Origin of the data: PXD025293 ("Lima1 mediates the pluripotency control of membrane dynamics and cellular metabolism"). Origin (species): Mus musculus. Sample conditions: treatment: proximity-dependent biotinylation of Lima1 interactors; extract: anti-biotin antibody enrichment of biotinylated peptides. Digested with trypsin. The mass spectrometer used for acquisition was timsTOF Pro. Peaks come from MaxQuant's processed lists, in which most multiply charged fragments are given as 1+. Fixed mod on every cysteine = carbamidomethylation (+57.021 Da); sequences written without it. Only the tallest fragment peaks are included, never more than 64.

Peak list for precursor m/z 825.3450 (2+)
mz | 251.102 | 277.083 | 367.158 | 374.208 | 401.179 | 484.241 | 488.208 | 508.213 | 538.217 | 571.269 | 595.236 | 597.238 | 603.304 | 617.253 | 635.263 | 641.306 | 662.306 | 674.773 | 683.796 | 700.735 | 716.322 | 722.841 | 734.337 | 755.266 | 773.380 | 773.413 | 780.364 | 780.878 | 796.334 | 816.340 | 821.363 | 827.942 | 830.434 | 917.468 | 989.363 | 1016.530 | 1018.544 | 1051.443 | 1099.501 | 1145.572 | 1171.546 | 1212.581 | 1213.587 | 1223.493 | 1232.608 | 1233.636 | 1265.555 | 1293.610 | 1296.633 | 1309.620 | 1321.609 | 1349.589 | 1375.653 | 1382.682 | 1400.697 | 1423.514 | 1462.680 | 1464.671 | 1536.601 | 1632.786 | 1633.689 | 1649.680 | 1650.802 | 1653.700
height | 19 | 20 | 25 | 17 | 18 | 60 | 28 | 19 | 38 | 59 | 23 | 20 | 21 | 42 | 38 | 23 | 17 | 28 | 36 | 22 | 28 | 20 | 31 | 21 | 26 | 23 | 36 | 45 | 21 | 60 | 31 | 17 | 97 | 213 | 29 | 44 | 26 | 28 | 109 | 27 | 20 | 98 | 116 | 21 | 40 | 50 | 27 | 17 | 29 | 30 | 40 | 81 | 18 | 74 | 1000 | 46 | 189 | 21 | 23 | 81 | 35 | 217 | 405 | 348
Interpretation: LLAEM[Oxidation]SSFCGDM[Oxidation]EK
Est. probability: 90%
PTMs: oxidation on M5 and oxidation on M12
Elemental formula: C67H108N16O26S3
Bond coverage: 6 of 13
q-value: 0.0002
Assignments: y(4) at 538.217, y(5) at 595.236, y(6) at 755.266, y(8) at 989.363, y(12) at 1423.514, y(13) at 1536.601, precursor-H2O^2 at 816.340, precursor at 1649.680